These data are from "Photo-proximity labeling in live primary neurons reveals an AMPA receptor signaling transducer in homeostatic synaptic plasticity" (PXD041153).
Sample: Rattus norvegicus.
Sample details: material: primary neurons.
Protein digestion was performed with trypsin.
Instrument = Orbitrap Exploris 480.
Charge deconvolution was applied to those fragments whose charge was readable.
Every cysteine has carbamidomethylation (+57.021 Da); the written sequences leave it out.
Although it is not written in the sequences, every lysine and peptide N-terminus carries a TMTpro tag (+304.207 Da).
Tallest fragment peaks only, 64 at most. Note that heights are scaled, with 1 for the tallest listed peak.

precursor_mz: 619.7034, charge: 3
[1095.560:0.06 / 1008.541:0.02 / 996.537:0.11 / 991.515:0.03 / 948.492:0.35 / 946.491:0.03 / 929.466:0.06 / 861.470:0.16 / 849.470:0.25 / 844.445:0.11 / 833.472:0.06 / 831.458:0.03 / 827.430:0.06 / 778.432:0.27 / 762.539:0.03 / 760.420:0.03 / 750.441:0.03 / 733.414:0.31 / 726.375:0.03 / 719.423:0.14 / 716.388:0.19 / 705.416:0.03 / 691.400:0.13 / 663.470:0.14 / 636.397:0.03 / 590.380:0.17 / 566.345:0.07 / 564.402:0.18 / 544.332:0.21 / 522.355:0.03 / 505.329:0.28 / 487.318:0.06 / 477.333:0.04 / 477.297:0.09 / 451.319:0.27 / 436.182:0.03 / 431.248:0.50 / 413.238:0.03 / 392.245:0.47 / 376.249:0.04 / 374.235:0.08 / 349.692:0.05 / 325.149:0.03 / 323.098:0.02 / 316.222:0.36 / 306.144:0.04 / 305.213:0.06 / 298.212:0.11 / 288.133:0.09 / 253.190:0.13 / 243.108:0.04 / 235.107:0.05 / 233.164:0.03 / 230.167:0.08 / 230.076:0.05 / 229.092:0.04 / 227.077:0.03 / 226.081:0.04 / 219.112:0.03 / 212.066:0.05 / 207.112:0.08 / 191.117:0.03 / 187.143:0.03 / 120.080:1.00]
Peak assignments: 451.32 (y(1) +K), 564.40 (y(2) +L), 663.47 (y(3) +V), 762.54 (y(4) +V), 376.25 (b(1) +A), 477.30 (b(2) +T), 590.38 (b(3) +L), 719.42 (b(4) +E), 833.47 (b(5) +N), 948.49 (b(6) +D), 1095.56 (b(7) +F), 120.08 (immonium F), 305.21 (intact tag)
Best match: ATLENDFVVLK (99%)
Molecular formula: C73[13C]14H143N15[15N]4O24
Cleavages seen: 10 of 10
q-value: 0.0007
Order not shown by the fragments: none